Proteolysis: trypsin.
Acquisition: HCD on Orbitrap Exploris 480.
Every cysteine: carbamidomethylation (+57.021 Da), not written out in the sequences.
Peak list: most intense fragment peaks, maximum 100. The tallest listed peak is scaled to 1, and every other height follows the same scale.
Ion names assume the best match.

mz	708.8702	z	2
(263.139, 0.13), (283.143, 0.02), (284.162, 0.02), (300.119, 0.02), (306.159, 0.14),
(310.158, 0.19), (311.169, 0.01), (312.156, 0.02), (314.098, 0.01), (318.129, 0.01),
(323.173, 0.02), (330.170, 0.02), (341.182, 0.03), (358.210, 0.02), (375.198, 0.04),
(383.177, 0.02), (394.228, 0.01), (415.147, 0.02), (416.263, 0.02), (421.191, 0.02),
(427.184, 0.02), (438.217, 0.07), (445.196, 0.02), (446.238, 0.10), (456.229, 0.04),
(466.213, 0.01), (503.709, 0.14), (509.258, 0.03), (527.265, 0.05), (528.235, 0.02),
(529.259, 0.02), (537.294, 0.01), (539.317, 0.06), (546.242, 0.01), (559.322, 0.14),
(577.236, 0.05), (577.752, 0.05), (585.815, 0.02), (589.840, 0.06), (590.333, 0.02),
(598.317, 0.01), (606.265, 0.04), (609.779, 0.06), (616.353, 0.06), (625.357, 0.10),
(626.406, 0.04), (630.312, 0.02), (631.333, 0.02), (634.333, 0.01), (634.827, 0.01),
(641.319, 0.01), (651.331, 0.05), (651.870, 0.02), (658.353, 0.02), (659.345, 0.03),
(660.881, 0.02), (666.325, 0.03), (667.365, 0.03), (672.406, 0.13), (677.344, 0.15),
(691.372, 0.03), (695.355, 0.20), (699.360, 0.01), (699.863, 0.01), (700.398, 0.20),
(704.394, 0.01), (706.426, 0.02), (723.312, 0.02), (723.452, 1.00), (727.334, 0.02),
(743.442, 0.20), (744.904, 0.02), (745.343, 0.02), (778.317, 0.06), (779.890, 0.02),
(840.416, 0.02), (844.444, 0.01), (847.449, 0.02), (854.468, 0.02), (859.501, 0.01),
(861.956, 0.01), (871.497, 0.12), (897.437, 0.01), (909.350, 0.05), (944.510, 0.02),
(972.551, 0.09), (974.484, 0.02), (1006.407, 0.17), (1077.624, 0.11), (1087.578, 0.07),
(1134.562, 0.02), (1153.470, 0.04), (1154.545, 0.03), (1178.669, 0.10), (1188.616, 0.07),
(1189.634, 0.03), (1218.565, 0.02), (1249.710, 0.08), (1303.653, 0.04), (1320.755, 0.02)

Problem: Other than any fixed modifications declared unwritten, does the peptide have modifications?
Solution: No, there is none to report.

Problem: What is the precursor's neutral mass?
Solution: 1415.726 Da = 2 × (m/z − 1.00728).

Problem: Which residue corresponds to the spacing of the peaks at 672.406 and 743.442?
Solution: Gap: 71.036 | Match: alanine (A) | Residue mass: 71.037

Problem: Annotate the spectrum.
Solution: 300.119 -> TDT-18 internal, 312.156 -> b3-18, 318.129 -> TDT internal, 330.170 -> b3, 375.198 -> y3, 427.184 -> b4-18, 445.196 -> b4, 446.238 -> y4, 528.235 -> b5-18, 546.242 -> b5, 559.322 -> y5, 585.815 -> y11-18^2, 672.406 -> y6, 699.863 -> precursor-18^2, 727.334 -> b7-18, 743.442 -> y7, 745.343 -> b7, 840.416 -> b8-18, 854.468 -> y8-17, 871.497 -> y8, 972.551 -> y9, 1087.578 -> y10, 1188.616 -> y11, 1303.653 -> y12

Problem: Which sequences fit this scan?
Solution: LDTDTQALLAEAR (almost certain)

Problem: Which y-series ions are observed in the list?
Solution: y3, y4, y5, y6, y7, y8, y9, y10, y11 and y12.

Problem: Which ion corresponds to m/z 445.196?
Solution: The peak at m/z 445.196 comes from b4, that is, the first 4 residues (LDTD), charge 1+.

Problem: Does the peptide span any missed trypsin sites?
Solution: No missed cleavages.

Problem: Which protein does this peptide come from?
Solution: Alpha-2-macroglobulin (HNV28_31055, A0A7Y4IQ43), residues 1116 to 1128 (other genes whose proteins hold it: 1).